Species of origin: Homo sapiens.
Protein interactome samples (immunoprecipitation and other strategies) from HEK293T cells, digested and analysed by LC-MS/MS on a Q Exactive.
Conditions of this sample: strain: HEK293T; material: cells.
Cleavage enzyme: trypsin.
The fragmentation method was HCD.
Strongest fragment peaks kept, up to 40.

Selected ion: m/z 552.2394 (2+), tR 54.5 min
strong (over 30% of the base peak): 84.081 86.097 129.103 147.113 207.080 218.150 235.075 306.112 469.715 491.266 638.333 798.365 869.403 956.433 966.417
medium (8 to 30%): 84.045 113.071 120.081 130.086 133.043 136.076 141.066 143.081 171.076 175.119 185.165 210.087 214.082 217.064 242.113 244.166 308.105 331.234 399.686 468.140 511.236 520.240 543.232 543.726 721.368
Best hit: M(ox)SAC(cam)FC(cam)LAK
Reliability: 0.99
Modified residues: oxidation on M1, carbamidomethylation on C4 and carbamidomethylation on C6 | Chemical formula: C45H74N12O14S3 | Precursor error: +3.0 ppm | Bond coverage: 8 of 8 | Source protein: Transcription initiation factor TFIID subunit 2 (TAF2, Q6P1X5) | Protein's organism: Homo sapiens | Measured neutral mass: 1102.464 Da | Order not shown by the fragments: none
Fragment annotation: 84.08 [Imm-K-NH3]; 86.10 [Imm-L/I]; 120.08 [Imm-F]; 129.10 [y1-H2O]; 130.09 [y1-NH3]; 133.04 [Imm-C(cam)]; 147.11 [y1]; 171.08 [b2-CH4SO]; 207.08 [a2]; 217.06 [b2-H2O]; 218.15 [y2]; 235.08 [b2]; 242.11 [b3-CH4SO]; 306.11 [b3]; 308.11 [internal C(cam)F]; 331.23 [y3]; 399.69 [y6++]; 468.14 [internal C(cam)FC(cam)]; 469.72 [y8-H2O++]; 491.27 [y4]; 520.24 [p-CH4SO++]; 543.23 [p-H2O++]; 543.73 [p-NH3++]; 638.33 [y5]; 798.37 [y6]; 869.40 [y7]; 956.43 [y8]